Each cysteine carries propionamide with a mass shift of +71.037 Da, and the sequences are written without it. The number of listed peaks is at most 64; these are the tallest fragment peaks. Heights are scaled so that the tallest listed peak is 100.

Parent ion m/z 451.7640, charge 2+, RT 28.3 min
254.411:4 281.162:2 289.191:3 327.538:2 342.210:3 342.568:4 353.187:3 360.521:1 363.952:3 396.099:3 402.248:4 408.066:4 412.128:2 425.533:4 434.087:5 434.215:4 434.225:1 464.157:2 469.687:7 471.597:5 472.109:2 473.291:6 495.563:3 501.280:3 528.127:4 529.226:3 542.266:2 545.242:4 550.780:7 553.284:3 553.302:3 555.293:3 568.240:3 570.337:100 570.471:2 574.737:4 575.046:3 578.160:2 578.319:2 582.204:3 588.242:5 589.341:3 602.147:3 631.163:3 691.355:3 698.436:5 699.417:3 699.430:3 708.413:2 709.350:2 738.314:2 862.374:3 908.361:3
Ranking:
* GFKPAGGIR, probability 0.95
Share of listed intensity explained: 45%
Cleavages seen: 4 of 8
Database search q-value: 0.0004
Protein match: Deoxyribose-phosphate aldolase (DERA, Q9Y315)
Protein's organism: Homo sapiens
Observed mass: 901.513 Da
Stretches of unproven order: G1-F2, G6-R9
Labelled peaks: 402.248 y4, 473.291 y5, 501.280 b5, 553.302 y6-NH3, 570.337 y6, 698.436 y7

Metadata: This sample is of Homo sapiens origin. Experimental condition: material: cerebral cortex; clinical group: Alzheimer disease; extract: sarkosyl-insoluble fraction. The proteins underwent trypsin digestion. Which instrument? timsTOF Pro.